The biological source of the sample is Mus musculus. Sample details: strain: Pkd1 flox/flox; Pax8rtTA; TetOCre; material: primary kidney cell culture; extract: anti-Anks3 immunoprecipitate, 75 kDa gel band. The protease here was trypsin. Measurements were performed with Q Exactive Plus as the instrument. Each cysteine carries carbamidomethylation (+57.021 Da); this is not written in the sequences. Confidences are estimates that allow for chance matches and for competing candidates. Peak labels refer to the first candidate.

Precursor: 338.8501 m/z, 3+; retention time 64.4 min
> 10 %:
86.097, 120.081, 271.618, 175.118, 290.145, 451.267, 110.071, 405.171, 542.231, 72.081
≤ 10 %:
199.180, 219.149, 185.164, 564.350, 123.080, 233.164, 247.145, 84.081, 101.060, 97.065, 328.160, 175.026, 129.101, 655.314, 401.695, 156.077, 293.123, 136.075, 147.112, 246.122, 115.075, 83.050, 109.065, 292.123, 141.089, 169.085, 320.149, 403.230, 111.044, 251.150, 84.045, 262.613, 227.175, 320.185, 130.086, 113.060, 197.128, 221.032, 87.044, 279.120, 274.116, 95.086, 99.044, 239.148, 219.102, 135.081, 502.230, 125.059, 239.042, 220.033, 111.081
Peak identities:
  175.118 y1 +R
  290.145 y2 +D
  405.171 y3 +N(deam)
  542.231 y4 +H
  271.618 y4++
  655.314 y5 +L
  328.160 y5++
  401.695 y6++ +F
  262.613 y4-H2O++
  185.164 a2
  219.149 internal-VF-CO
  247.145 internal-VF
  251.150 internal-LH
  72.081 immonium V
  86.097 immonium L/I
  110.071 immonium H
  120.081 immonium F
Putative peptide: IVFLHN(deam)DR
Confidence: 0.99
Chemical formula: C46H71N13O13; Monoisotopic mass: 1013.5294 Da; Mass error: -0.9 ppm; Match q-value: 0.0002; Observed mass: 1013.528 Da; Order not fixed by the main ion series: I1-V2